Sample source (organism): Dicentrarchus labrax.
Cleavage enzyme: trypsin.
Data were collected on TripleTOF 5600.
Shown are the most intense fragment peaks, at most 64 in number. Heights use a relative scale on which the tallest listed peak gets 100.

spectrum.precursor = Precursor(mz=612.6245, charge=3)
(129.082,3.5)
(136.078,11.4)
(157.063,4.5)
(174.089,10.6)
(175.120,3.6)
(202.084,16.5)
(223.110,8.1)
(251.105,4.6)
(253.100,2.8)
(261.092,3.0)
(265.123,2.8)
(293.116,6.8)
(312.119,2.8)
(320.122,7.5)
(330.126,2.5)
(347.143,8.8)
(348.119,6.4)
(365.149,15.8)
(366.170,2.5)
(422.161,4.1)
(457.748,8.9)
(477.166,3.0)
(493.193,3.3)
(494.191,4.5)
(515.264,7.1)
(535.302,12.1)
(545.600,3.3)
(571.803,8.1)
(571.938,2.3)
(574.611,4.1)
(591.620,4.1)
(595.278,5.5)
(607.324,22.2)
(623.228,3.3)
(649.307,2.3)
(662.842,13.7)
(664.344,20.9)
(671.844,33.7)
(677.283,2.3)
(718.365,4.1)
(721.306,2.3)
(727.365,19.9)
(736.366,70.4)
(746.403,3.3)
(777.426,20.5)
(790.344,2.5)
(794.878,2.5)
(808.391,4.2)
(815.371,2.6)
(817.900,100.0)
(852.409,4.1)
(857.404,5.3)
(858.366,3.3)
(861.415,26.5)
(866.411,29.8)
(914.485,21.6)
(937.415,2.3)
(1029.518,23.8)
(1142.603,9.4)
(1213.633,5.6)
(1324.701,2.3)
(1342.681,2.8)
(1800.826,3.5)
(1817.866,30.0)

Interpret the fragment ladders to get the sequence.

The neutral mass of the precursor (m/z 612.6245, 3+) is 1834.852 Da.

Reading from the C-terminal end, the y series starts at water plus a proton (19.018):
y1 175.120: +156.102 = R
y? 535.302: +360.182 = an unassigned stretch
y? 664.344: +129.042 = E
y? 777.426: +113.082 = L/I
y? 914.485: +137.059 = H
y? 1029.518: +115.033 = D
y? 1142.603: +113.085 = L/I
y? 1213.633: +71.030 = A
y? 1342.681: +129.048 = E
Last y ion to MH+: 493.18 = an unassigned stretch

b ladder (N-terminus first), start = proton (1.007):
b2 202.084: +201.077 = a gap, perhaps N + S
b3 365.149: +163.065 = Y
b4 494.191: +129.042 = E
b5 623.228: +129.037 = E

Reading, N- to C-terminus: [201.077]YEEALDHLE[360.182]R (unresolved stretches are given as masses). L is written for L/I.

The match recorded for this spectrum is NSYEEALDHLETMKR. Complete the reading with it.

The gap of 201.077 is NS, calculated 201.075.
The gap of 360.182 is TMK, calculated 360.183.
Whole peptide: calculated 1834.852 Da, measured 1834.852.

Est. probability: 99%
Identified fragments: 175.120 = y1; 535.302 = y4; 664.344 = y5; 777.426 = y6; 914.485 = y7; 457.748 = y7++; 1029.518 = y8; 515.264 = y8++; 1142.603 = y9; 571.803 = y9++; 1213.633 = y10; 607.324 = y10++; 1342.681 = y11; 671.844 = y11++; 736.366 = y12++; 817.900 = y13++; 545.600 = y13+++; 861.415 = y14++; 574.611 = y14+++; 202.084 = b2; 365.149 = b3; 494.191 = b4; 623.228 = b5; 662.842 = y11-H2O++; 727.365 = y12-H2O++; 852.409 = y14-H2O++; 348.119 = b3-NH3; 477.166 = b4-NH3; 174.089 = a2; 223.110 = SY-CO internal; 251.105 = SY internal; 293.116 = YE internal; 493.193 = YEEA internal; 136.078 = immonium Y